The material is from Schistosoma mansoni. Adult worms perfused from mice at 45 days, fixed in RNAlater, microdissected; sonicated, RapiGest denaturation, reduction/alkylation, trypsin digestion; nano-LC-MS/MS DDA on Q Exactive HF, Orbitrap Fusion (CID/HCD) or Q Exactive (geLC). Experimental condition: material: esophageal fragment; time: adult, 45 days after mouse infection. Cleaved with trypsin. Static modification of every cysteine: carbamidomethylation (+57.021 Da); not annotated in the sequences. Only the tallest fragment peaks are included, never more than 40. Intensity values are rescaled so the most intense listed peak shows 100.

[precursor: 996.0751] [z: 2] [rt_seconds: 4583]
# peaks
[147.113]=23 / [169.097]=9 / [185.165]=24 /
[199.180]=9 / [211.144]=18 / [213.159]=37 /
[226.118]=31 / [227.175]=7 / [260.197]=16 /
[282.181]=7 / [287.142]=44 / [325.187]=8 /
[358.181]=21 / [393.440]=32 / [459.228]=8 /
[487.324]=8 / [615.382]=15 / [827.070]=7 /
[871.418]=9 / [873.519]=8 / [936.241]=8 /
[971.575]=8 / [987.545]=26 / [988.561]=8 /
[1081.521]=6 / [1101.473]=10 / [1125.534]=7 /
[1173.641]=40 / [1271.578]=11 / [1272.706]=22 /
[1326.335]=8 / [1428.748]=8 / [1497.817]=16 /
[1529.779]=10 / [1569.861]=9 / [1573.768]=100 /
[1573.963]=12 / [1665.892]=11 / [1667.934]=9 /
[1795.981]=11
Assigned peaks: y1 147.113; y2 260.197; y4 487.324; y8 971.575; y10 1173.641; y11 1272.706; y13 1497.817; y15 1665.892; b2 213.159; a2 185.165; LPA internal 282.181; PQV internal 325.187
Likeliest peptide: LVLPAPQVSDLELENLIK
Reliability: very strong, 99%
PTMs: none; Elemental formula: C91H155N21O28; Precursor mass error: +0.3 ppm; Cleavages seen: 9 of 17; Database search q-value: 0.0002; Protein: Cell division control protein, putative (A0A3Q0KLK0); Organism: Schistosoma mansoni; Stretches of unproven order: L1-V2, P4-A5, P6-Q7, S9-D10, L11-E14, N15-L16